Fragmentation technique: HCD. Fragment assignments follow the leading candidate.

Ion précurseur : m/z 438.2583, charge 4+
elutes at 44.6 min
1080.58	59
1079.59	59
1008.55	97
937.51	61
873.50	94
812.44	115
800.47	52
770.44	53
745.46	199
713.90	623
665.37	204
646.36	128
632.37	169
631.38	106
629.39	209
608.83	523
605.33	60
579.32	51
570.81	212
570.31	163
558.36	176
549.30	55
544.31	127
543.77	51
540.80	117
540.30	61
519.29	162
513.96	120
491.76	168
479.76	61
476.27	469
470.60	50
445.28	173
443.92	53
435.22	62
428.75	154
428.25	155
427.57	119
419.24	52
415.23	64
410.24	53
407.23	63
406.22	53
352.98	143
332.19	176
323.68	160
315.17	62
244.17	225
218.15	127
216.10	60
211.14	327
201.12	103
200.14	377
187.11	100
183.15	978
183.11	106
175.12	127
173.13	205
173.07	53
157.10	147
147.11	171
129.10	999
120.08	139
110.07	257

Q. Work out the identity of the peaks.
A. 110.07 = imm H, 129.10 = y1-H2O, 147.11 = y1, 183.15 = a2, 200.14 = y2-H2O, 201.12 = y2-NH3, 211.14 = b2, 218.15 = y2, 315.17 = y3-NH3, 332.19 = y3, 406.22 = y11^3, 419.24 = internal PLHA, 428.25 = y4-NH3, 443.92 = y12^3, 445.28 = y4, 476.27 = y13^3, 513.96 = y14^3, 540.30 = y10^2, 558.36 = y5, 608.83 = y11^2, 665.37 = y12^2, 713.90 = y13^2, 770.44 = y14^2, 800.47 = y7, 937.51 = y8, 1008.55 = y9, 1079.59 = y10

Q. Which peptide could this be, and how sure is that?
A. LPLPLHAAHNQLLNAK (firm, 99%)

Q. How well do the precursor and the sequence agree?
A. Since the calculated m/z is 438.2585, the error works out to -0.5 ppm.

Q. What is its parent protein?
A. Amyloid beta precursor protein binding family B member 1 (APBB1, O00213), residues 24 to 39.

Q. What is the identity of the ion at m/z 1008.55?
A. The ion observed at m/z 1008.55 is y9. It represents the last 9 residues (AHNQLLNAK), charge 1+.

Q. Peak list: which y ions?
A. y1, y2, y3, y4, y5, y7, y8, y9, y10, y11, y12, y13 and y14.